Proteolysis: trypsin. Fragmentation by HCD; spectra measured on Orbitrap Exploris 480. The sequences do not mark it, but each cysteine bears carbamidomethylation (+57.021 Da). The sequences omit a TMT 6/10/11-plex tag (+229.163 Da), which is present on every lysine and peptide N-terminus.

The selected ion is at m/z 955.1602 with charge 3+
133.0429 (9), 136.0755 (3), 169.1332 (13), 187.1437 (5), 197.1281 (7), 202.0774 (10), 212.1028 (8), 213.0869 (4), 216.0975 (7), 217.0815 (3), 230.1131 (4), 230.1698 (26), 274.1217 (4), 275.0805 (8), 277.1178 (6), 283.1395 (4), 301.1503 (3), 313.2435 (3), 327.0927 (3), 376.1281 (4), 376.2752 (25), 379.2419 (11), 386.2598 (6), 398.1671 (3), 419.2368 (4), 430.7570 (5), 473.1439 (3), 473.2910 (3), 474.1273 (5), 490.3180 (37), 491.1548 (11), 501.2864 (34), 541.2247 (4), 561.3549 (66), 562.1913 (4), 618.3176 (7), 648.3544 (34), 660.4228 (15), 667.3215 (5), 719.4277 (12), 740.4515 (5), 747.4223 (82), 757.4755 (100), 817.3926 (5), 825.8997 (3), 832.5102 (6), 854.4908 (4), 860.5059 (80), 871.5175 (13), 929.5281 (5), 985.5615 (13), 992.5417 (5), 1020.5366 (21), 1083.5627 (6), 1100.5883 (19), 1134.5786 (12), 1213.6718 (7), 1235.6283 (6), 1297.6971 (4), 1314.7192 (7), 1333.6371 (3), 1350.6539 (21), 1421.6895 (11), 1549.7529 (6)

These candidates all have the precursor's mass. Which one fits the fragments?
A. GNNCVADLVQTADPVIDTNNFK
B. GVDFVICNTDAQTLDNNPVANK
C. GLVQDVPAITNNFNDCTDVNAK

GVDFVICNTDAQTLDNNPVANK, option B. Matches among the b and y ions: 1 for A, 22 for B and 3 for C.

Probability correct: 99%
Annotation:
- y5, 757.4755
- b5, 747.4223
- b6, 860.5059
- y3, 561.3549
- y2, 490.3180
- b4, 648.3544
- b3, 501.2864
- cleaved tag, 230.1698
- y1, 376.2752
- b10, 1350.6539
- b7, 1020.5366
- y8, 1100.5883
- y4, 660.4228
- y7, 985.5615
- internal PV-CO, 169.1332
- y6, 871.5175
- a5, 719.4277
- b8, 1134.5786
- internal CNTD, 491.1548
- y5++, 379.2419
- b11, 1421.6895
- immonium C(cam), 133.0429
- internal CN, 275.0805
- internal NP, 212.1028
- y10, 1314.7192
- y9, 1213.6718
- internal PV, 197.1281
- internal NT, 216.0975
- b12, 1549.7529
- b9, 1235.6283
- b2, 386.2598
- a6, 832.5102
- y8-NH3, 1083.5627
- y5-NH3, 740.4515
- a7, 992.5417
- internal CNT, 376.1281
- internal IC, 274.1217
- internal AQT-H2O, 283.1395
- y10-NH3, 1297.6971
- y6-NH3, 854.4908
- internal QT, 230.1131
- a3, 473.2910
- internal AQT, 301.1503
- internal TD, 217.0815
- b10-NH3, 1333.6371